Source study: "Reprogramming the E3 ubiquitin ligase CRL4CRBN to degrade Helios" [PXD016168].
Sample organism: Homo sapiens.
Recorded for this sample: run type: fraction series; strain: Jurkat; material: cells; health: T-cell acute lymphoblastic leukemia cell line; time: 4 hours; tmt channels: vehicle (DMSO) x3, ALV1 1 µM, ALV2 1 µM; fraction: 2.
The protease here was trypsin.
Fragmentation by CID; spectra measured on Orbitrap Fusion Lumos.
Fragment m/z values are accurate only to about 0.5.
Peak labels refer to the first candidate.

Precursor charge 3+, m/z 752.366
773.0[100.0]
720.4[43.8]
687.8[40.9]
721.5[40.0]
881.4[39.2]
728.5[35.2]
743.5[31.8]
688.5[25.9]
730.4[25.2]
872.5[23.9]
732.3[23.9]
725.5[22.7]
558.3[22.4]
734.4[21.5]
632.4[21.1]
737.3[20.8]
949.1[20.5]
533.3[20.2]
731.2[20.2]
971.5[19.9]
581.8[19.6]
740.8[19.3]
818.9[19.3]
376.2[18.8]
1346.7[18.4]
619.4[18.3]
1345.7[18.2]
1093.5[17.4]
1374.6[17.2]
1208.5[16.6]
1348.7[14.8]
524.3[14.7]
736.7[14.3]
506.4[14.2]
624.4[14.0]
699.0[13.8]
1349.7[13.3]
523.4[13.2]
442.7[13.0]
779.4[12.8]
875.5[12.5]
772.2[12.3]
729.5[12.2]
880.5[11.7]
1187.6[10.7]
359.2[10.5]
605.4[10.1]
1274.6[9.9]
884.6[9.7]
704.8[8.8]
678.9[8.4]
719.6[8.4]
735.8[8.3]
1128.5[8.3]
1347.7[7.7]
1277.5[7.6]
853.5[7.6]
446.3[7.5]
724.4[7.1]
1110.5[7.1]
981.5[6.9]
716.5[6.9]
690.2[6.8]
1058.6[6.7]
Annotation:
359.2	y3 +SPR
506.4	y4 +F
619.4	y5 +L
884.6	y7 +HQ
442.7	y7++
524.3	y8++ +Y
581.8	y9++ +D
1277.5	y10 +N[+0.9840]
1374.6	y11 +P
687.8	y11++
558.3	b4
881.4	b6 +YC[+57.0215]
1093.5	b8 +PN[+0.9840]
1208.5	b9 +D
818.9	b12++ +YHQ
875.5	b13++ +L
949.1	b14++ +F
730.4	y6-NH3
853.5	a6
Peptide: [+229.1629]-SGLAYC[+57.0215]PN[+0.9840]DYHQLFSPR, 0.99
Formula: C98[13C]4H148N25[15N]O30S
Theoretical neutral mass: 2254.0680 Da
Bond coverage: 9 of 16
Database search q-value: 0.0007
Protein match: Leupaxin (LPXN, O60711)
Taxon: Homo sapiens